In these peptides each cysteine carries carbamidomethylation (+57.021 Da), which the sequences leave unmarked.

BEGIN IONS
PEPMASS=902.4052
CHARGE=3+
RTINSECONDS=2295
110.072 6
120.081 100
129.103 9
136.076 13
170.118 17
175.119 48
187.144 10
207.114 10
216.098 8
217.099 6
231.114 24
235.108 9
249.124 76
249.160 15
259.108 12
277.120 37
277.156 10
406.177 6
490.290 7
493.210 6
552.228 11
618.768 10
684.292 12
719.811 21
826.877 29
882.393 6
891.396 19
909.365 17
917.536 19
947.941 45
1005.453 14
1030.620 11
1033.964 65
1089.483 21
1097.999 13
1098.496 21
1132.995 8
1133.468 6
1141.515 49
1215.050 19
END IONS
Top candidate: EFFSQGDLEK[+86.0368]AMGNRPMEMMDR (fairly confident)
Mods: hydroxyisobutyrylation on K10 | Formula: C113H177N31O38S4 | Monoisotopic mass: 2704.1754 Da | Precursor mass error: +6.8 ppm | Explained intensity: 83% | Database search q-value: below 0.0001 | Measured neutral mass: 2704.194 Da
Peak assignments: 175.119 y1 | 552.228 y4 | 909.365 y7 | 618.768 y10^2 | 684.292 y11^2 | 719.811 y12^2 | 826.877 y13^2 | 891.396 y14^2 | 947.941 y15^2 | 1005.453 y16^2 | 1033.964 y17^2 | 1097.999 y18^2 | 1141.515 y19^2 | 1215.050 y20^2 | 277.120 b2 | 882.393 y14-H2O^2 | 1089.483 y18-NH3^2 | 1132.995 y19-NH3^2 | 259.108 b2-H2O | 406.177 b3-H2O | 493.210 b4-H2O | 249.124 a2 | 207.114 internal FS-CO | 216.098 internal SQ | 217.099 internal FS-H2O | 235.108 internal FS | 120.081 imm. F | 1098.496 y18^2+i

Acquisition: The analysed material came from Mus musculus. Protein cleavage by trypsin. Fragmentation: HCD; instrument: Q Exactive Plus.